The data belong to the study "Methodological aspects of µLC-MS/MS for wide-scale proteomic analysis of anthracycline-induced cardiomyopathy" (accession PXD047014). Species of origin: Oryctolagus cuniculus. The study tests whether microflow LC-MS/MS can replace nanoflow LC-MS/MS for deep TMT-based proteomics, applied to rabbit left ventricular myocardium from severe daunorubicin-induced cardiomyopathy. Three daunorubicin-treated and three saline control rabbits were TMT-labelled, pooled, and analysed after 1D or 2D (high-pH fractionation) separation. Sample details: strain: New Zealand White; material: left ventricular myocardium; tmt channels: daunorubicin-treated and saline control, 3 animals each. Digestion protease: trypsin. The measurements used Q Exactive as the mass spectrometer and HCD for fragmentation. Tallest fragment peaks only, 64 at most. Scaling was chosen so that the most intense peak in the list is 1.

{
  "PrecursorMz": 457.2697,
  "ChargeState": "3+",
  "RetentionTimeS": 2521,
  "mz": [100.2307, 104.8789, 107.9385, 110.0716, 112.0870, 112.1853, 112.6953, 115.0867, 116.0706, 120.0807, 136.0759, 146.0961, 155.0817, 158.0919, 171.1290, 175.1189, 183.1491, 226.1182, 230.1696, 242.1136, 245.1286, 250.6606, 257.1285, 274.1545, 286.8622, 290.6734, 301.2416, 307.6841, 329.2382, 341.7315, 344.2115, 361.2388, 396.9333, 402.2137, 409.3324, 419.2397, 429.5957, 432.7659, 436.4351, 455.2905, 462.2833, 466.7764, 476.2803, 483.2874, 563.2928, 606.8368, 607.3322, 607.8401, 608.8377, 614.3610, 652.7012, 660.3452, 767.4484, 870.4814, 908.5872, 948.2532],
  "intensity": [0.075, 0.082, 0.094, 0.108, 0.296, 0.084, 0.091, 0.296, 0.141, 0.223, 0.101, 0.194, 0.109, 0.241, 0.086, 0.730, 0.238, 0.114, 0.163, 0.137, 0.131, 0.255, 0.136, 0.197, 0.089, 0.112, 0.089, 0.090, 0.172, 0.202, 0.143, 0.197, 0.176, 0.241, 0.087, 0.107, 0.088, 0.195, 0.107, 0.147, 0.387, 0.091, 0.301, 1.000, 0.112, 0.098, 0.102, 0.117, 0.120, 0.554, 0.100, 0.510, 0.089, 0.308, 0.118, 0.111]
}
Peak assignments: immonium R-NH3 (112.0870) | immonium F (120.0807) | internal PG (155.0817) | y1-NH3 (158.0919) | y1 (175.1189) | cleaved tag (230.1696) | internal PGS (242.1136) | y4-NH3++ (245.1286) | b3++ (250.6606) | b4-NH3++ (290.6734) | b2 (344.2115) | y3-NH3 (402.2137) | y3 (419.2397) | b7++ (432.7659) | b8++ (476.2803) | b3-NH3 (483.2874) | y5 (563.2928) | y6 (660.3452) | y8 (870.4814)
Sequence: [TMT6plex]-GGRPIPGSPFR, almost certain
Mods: a TMT 6/10/11-plex tag on the N-terminus | Matched intensity: 50% | Backbone bonds with an ion: 7 of 10 | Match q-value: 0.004 | Source protein: Filamin C (FLNC, A0A5F9DNN5) | Protein's organism: Oryctolagus cuniculus | Precursor neutral mass: 1368.787 Da | Peptide ends: one end was not made by the enzyme